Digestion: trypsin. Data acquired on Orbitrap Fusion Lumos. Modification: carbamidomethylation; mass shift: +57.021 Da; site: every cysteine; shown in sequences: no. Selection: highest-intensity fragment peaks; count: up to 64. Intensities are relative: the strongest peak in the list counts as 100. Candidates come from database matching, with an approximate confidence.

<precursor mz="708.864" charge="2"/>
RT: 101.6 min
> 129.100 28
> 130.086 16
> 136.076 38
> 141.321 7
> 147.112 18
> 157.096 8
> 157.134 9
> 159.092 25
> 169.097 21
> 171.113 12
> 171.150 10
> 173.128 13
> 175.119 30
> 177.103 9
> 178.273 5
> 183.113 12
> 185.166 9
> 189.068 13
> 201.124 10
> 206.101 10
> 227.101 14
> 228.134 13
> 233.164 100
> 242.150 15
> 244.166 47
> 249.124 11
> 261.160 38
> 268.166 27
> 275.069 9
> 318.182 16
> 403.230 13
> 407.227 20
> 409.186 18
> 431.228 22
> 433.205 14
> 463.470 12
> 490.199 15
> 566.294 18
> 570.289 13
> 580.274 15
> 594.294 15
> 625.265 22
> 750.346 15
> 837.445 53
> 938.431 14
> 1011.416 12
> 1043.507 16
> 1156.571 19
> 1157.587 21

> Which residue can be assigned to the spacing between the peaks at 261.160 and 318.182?
Measured gap 57.022 versus residue mass 57.021: a match to glycine (G).

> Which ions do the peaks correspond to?
233.164 -> a2+; 837.445 -> y7+; 244.166 -> y2+; 136.076 -> imm(Y); 261.160 -> b2+; 268.166 -> internal-PAV; 431.228 -> internal-PAVY; 169.097 -> internal-PA; 407.227 -> y3+; 1156.571 -> y10+; 147.112 -> y1+; 130.086 -> y1-NH3+; 318.182 -> b3+; 580.274 -> b5+; 594.294 -> internal-PAVYY; 570.289 -> y4+; 171.113 -> internal-AV

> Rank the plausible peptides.
- LFGFDPAVYYPK (near certain)

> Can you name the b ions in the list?
b2, b3 and b5.